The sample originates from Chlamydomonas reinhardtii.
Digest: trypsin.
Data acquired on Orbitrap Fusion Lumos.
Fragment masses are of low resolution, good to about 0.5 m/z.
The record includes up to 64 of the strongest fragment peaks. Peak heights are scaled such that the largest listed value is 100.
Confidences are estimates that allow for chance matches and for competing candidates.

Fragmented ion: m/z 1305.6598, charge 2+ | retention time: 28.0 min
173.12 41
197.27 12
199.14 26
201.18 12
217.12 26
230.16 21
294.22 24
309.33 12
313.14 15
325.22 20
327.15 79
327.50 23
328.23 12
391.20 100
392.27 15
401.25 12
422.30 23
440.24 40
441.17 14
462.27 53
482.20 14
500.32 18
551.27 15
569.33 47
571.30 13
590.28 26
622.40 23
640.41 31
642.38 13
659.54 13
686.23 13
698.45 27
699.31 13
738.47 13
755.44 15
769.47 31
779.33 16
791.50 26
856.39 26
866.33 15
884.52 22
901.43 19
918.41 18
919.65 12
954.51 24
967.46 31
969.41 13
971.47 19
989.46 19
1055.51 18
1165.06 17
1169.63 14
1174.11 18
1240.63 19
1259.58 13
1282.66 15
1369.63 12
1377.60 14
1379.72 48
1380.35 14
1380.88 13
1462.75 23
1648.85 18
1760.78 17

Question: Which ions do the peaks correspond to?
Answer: 294.22 = y2 +FK, 391.20 = y3 +P, 462.27 = y4 +A, 590.28 = y5 +K, 791.50 = y7 +SN, 954.51 = y8 +Y, 1055.51 = y9 +T, 1169.63 = y10 +N, 1282.66 = y11 +L, 1379.72 = y12 +P, 201.18 = b2 +TV, 640.41 = b6, 769.47 = b7 +E, 622.40 = b6-H2O, 173.12 = a2, 392.27 = y3 13C

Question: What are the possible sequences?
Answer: TVPTKLEEGEM[Oxidation]PLNTYSNKAPFK
Confidence: 99%
Competing matches: none

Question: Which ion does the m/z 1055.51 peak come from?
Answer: That peak, m/z 1055.51, is y9: the last 9 residues (TYSNKAPFK), charge 1+.

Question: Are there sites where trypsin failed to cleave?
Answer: Cleavage did not occur after K5 and K19; the total is 2.